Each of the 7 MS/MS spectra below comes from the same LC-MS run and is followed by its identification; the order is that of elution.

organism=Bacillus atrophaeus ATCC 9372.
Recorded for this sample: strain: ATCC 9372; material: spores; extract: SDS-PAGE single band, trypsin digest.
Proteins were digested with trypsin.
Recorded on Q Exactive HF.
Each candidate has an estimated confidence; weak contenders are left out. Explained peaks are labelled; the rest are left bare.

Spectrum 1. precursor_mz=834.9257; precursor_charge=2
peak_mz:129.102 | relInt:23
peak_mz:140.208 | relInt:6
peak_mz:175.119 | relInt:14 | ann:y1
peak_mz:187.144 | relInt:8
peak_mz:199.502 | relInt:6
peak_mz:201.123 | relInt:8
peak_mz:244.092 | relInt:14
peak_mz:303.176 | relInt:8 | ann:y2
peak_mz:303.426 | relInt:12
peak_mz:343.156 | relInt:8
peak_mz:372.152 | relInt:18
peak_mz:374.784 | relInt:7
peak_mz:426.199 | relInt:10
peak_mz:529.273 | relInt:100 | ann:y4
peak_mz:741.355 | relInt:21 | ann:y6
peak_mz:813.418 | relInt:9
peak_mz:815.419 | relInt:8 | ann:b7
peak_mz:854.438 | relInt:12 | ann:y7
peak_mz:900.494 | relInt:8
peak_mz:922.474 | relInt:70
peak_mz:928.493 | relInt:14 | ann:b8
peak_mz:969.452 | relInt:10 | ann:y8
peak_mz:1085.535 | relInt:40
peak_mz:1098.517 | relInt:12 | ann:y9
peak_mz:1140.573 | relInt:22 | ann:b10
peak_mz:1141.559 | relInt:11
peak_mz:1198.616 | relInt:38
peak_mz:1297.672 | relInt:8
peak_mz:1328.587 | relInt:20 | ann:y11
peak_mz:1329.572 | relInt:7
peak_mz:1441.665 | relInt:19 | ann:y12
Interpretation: KVLTEEDLPDPEQR - secure, 99%
Monoisotopic mass: 1667.8366 Da
Bond coverage: 9 of 13
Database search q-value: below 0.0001
Observed mass: 1667.837 Da

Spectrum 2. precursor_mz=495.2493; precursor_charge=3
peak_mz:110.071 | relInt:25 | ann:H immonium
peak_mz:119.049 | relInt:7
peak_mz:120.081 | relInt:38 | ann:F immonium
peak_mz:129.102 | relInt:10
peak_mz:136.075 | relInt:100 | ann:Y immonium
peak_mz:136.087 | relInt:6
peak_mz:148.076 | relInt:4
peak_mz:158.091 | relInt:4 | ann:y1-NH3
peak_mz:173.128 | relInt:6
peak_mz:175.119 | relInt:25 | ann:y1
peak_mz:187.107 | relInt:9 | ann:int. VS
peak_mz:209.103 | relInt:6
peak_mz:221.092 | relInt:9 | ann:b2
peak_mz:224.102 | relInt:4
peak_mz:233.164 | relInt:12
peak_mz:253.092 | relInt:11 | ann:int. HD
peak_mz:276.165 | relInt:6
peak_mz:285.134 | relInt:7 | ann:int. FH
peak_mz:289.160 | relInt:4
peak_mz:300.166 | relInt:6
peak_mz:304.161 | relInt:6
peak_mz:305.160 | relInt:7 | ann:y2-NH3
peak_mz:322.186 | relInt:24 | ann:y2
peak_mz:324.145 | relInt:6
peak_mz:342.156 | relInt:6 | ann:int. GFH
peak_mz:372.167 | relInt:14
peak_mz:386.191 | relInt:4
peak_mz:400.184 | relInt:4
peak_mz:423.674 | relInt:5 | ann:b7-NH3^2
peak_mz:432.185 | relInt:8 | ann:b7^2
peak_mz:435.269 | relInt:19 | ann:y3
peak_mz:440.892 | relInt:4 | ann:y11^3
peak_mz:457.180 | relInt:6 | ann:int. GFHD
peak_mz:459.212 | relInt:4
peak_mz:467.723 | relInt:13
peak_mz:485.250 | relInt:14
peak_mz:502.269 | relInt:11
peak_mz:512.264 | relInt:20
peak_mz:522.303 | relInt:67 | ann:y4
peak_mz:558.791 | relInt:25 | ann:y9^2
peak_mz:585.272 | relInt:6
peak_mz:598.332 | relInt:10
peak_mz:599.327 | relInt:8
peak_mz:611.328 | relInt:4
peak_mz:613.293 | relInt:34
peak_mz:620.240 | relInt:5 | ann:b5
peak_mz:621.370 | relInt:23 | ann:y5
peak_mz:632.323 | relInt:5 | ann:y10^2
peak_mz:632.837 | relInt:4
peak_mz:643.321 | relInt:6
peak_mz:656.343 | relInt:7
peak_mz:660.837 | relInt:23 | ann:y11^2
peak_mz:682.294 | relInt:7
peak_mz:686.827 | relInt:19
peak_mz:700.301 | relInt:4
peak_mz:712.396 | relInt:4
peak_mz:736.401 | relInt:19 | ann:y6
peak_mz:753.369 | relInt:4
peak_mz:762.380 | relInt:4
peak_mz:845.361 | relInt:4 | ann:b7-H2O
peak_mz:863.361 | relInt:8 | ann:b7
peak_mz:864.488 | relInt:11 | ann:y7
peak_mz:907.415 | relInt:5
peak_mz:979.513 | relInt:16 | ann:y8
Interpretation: YGFHDKDVSIFR - secure, 99%
Monoisotopic mass: 1482.7256 Da
Bond coverage: 11 of 11
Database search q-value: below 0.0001
Observed mass: 1482.726 Da

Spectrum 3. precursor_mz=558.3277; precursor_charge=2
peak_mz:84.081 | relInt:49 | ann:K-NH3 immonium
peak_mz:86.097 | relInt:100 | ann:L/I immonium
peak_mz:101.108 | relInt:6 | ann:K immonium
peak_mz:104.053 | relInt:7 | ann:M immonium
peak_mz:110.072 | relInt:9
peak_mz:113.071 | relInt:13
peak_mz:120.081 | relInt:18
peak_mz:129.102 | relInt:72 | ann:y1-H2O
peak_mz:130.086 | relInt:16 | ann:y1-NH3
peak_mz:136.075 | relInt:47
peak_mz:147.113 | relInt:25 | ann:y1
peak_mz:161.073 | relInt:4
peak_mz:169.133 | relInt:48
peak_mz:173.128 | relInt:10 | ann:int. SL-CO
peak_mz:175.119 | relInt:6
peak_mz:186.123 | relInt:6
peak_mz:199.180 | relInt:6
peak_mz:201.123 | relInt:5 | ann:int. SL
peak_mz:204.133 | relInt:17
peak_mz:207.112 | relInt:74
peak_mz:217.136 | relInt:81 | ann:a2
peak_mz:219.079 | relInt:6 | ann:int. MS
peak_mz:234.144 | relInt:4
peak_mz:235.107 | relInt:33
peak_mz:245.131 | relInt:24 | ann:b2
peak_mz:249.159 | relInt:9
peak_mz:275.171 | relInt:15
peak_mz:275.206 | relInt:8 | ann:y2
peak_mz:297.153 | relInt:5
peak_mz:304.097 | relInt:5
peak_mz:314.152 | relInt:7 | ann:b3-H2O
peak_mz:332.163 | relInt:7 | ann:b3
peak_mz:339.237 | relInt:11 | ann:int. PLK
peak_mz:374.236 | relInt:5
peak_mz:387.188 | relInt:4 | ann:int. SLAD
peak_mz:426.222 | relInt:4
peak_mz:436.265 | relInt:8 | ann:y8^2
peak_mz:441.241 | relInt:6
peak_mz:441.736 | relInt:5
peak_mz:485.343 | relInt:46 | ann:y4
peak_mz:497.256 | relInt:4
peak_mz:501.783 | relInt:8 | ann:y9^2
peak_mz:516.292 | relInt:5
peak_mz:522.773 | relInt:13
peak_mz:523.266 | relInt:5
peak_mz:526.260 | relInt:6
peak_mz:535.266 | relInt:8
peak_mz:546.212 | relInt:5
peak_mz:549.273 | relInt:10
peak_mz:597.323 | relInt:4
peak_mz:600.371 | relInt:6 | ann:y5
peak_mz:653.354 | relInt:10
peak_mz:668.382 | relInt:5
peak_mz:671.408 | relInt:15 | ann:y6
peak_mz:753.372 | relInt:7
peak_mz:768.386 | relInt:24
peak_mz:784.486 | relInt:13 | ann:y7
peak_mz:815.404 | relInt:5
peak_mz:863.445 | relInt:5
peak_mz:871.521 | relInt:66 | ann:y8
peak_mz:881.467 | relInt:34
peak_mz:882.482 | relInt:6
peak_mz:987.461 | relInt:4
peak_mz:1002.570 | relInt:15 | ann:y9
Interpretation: IMSLADPLKK - secure, 99%
Monoisotopic mass: 1114.6420 Da
Bond coverage: 8 of 9
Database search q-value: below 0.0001
Observed mass: 1114.641 Da

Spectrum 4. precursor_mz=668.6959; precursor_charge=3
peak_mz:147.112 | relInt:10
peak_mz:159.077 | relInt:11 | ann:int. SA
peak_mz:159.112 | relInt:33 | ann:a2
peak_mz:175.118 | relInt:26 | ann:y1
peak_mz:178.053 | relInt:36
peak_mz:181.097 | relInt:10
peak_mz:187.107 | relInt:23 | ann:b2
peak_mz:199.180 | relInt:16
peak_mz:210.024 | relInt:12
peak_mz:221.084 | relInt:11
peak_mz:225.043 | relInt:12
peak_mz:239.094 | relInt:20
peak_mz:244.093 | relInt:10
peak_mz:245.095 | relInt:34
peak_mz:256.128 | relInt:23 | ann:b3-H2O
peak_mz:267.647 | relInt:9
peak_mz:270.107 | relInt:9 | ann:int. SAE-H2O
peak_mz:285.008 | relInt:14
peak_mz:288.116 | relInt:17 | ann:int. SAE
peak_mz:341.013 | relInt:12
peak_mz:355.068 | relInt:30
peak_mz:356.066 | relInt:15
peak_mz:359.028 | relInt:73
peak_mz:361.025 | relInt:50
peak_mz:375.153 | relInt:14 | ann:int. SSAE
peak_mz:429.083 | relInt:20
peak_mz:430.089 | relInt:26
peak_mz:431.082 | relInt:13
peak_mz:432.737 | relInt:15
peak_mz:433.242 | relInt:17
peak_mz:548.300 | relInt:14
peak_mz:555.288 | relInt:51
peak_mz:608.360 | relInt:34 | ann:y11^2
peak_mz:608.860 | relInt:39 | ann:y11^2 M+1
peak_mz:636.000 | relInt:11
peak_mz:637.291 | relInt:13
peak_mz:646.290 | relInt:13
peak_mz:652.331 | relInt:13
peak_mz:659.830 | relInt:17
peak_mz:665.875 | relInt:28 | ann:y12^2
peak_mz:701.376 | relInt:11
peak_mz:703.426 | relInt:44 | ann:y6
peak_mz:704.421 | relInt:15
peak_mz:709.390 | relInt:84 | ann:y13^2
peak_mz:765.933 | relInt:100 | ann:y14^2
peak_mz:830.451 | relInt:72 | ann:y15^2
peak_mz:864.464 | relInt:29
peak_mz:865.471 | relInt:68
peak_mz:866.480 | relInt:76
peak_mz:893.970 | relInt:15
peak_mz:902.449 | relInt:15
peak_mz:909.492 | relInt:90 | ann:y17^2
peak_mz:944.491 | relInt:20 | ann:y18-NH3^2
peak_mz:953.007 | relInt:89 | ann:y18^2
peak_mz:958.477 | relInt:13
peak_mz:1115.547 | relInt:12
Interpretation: VSSAELSDAVKVDSATIRR - secure, 99%
Monoisotopic mass: 2003.0647 Da
Bond coverage: 9 of 18
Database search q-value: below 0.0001
Observed mass: 2003.066 Da

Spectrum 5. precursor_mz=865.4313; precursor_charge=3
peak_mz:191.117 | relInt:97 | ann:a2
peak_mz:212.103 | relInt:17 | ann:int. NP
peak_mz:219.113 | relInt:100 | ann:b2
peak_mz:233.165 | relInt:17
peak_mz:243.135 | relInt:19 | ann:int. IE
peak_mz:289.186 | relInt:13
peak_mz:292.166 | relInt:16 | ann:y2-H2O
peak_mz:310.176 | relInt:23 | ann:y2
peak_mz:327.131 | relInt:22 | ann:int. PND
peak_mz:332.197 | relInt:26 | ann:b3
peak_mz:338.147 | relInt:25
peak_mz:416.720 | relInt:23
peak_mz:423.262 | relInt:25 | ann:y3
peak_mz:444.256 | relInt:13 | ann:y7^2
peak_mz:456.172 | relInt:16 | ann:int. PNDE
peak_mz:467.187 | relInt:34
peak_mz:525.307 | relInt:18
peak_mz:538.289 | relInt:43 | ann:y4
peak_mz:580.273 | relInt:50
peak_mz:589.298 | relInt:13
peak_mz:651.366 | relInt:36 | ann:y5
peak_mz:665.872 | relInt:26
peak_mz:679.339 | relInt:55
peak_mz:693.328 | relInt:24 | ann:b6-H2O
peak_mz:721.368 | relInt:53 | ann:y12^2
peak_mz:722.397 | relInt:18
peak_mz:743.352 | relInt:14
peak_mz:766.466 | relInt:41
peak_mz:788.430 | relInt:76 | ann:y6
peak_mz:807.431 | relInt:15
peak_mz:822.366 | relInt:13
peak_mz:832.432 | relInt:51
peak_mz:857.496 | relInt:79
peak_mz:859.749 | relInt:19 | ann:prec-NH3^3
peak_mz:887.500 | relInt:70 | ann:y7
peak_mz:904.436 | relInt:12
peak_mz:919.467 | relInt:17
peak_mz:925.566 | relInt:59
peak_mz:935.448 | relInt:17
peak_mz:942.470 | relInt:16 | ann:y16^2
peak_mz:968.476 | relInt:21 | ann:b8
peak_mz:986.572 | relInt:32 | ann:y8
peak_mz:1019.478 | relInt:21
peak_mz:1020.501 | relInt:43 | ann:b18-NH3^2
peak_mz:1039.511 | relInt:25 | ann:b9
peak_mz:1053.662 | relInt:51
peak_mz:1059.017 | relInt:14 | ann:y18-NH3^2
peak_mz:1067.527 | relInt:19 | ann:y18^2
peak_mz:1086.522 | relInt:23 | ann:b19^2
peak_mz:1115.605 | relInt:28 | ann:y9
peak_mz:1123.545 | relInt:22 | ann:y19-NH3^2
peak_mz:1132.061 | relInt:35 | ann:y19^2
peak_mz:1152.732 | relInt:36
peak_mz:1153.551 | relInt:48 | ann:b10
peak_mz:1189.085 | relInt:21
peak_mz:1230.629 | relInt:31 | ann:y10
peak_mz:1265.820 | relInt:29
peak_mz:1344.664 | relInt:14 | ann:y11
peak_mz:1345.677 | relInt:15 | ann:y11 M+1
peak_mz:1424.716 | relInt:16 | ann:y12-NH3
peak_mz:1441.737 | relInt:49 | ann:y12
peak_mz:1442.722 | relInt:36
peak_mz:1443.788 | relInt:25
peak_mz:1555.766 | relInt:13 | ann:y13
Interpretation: AFIESYKEANPNDEVVHIDLYK - secure, 99%
Monoisotopic mass: 2593.2700 Da
Bond coverage: 17 of 21
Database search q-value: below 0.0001
Observed mass: 2593.272 Da

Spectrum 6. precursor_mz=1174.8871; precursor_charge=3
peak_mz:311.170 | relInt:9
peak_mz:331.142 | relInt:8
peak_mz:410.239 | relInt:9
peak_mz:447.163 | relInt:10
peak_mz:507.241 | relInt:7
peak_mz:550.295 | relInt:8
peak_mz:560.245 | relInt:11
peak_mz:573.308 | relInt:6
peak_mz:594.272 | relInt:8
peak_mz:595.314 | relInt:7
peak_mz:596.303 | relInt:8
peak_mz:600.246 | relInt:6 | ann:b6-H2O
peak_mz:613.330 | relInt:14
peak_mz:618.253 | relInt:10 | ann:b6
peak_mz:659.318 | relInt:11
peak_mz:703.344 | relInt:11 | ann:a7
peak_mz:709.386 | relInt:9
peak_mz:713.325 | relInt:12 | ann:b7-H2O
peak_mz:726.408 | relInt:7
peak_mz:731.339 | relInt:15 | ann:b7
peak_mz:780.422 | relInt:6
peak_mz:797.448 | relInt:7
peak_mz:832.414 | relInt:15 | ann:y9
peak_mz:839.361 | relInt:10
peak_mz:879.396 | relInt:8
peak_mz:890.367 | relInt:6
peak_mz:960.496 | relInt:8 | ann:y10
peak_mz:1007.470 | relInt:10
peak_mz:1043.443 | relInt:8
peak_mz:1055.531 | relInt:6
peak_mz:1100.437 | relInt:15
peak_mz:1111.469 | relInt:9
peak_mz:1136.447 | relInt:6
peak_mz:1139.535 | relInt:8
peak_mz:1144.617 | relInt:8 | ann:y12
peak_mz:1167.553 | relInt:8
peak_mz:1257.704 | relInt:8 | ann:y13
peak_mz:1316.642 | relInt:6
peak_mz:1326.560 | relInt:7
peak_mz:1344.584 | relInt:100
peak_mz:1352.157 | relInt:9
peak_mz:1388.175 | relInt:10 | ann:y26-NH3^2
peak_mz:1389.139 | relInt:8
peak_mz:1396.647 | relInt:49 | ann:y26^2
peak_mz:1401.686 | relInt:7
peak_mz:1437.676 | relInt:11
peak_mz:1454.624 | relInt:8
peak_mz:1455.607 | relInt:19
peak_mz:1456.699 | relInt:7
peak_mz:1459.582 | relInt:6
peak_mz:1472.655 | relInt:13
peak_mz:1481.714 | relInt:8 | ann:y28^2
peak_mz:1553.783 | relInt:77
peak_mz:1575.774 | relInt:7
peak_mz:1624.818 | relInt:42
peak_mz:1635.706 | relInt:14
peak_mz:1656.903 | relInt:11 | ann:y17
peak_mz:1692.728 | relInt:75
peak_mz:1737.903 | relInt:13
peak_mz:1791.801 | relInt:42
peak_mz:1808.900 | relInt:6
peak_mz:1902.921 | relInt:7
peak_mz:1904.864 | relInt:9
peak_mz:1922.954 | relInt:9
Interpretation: LATDC(cam)GIPEENC(cam)FIMDNGEVLALKGNEASVAGK - probable, 90%
Monoisotopic mass: 3521.6477 Da
Bond coverage: 8 of 32
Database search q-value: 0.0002
Observed mass: 3521.639 Da

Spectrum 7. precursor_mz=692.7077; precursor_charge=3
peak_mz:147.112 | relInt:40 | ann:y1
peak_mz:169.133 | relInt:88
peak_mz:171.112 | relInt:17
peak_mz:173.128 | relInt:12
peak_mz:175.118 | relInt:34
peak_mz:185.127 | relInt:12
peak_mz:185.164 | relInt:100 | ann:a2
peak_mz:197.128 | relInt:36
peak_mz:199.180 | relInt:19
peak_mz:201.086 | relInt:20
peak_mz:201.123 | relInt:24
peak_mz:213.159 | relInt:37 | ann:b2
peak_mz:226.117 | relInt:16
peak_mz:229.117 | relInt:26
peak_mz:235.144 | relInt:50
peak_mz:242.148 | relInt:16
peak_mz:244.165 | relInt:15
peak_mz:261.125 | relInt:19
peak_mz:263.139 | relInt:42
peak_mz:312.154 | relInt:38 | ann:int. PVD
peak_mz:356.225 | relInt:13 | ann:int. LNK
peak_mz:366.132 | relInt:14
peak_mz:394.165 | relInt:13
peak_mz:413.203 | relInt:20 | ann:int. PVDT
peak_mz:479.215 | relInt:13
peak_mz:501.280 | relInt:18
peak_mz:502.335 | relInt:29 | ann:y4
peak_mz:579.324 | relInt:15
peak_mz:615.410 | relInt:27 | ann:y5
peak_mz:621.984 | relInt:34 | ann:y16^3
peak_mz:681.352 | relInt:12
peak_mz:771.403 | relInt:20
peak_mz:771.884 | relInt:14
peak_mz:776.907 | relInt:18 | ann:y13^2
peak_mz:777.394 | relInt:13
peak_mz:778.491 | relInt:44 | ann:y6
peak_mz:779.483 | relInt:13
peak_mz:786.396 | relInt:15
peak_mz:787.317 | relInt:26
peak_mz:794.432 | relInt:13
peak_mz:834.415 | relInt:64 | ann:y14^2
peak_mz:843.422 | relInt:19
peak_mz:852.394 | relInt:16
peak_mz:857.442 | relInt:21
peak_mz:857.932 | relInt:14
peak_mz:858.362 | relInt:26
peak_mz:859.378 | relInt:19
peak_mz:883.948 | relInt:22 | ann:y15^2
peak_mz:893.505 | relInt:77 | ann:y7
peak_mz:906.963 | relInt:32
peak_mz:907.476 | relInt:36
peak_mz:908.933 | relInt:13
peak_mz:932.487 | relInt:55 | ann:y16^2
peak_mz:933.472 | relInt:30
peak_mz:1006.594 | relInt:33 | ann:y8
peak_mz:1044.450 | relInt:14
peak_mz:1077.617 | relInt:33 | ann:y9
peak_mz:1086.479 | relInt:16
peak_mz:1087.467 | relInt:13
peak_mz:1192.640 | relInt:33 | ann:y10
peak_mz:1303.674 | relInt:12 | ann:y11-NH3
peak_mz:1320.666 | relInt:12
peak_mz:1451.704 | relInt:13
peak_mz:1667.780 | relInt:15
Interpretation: IVPVDTMQDAIDYLNKLK - secure, 99%
Monoisotopic mass: 2075.0973 Da
Bond coverage: 12 of 17
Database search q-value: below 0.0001
Observed mass: 2075.101 Da
Looks chimeric with: LLNDPQLILM(ox)EA (2+), giving 366.132: y3, 479.215: y4, 681.352: b6, 794.432: b7